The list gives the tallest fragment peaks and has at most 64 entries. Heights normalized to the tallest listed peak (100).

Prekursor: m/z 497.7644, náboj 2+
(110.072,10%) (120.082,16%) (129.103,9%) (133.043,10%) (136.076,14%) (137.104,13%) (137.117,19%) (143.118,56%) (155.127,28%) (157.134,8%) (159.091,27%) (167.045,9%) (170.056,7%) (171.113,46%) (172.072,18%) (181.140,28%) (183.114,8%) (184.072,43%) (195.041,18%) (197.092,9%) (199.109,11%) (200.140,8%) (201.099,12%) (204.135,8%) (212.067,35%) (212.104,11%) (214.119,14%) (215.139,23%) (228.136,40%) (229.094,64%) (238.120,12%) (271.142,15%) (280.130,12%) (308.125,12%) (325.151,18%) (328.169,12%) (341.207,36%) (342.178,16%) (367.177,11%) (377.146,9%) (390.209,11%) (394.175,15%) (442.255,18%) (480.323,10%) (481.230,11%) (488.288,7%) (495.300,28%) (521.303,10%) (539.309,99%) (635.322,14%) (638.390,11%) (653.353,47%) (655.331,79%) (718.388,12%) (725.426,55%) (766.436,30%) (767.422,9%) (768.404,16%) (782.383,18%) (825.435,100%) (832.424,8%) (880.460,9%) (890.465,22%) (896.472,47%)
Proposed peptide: NNLNPTWK[Label:13C(6)15N(2)], probability 0.99
Backbone bonds with an ion: 6 of 7
From protein: Copine-1 (CPNE1, Q99829)
Precursor neutral mass: 993.514 Da
Order taken from the database: none
Labelled peaks:
539.309 → y(4)
229.094 → b(2)
653.353 → y(5)
341.207 → y(2)
212.067 → b(2)-NH3
766.436 → y(6)
155.127 → y(1)
159.091 → W immonium
137.117 → y(1)-H2O
442.255 → y(3)
325.151 → b(3)-NH3
342.178 → b(3)
201.099 → a(2)
521.303 → y(4)-H2O

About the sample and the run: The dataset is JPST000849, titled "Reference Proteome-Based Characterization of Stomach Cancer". Biological source: Homo sapiens. The proteins had been digested by trypsin. Run on Q Exactive, fragmented with HCD.